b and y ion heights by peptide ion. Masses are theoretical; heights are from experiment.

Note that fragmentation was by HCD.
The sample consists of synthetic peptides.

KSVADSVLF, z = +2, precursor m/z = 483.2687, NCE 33
  166.09|1.000 (y1)
  216.13|0.019 (b2)
  279.17|0.262 (y2)
  315.20|0.046 (b3)
  386.24|0.042 (b4)
  501.27|0.140 (b5)
  588.30|0.281 (b6)
  687.37|0.885 (b7)
  800.45|0.264 (b8)

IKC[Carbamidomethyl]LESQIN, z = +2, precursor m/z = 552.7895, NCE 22
  133.06|0.827 (y1)
  242.19|0.183 (b2)
  246.14|0.374 (y2)
  374.20|0.066 (y3)
  402.22|0.058 (b3)
  430.22|0.311 (b7 2+)
  461.24|0.300 (y4)
  486.76|0.345 (b8 2+)
  515.30|0.194 (b4)
  590.28|0.147 (y5)
  644.34|0.438 (b5)
  703.36|0.032 (y6)
  859.43|0.860 (b7)
  863.39|0.224 (y7)
  972.52|1.000 (b8)
  991.49|0.077 (y8)

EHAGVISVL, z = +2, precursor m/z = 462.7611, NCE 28
  132.10|0.939 (y1)
  231.17|0.316 (y2)
  267.11|0.150 (b2)
  318.20|0.038 (y3)
  338.15|0.108 (b3)
  347.68|0.081 (b7 2+)
  395.17|0.109 (b4)
  494.24|0.592 (b5)
  607.32|0.498 (b6)
  694.35|1.000 (b7)
  793.42|0.296 (b8)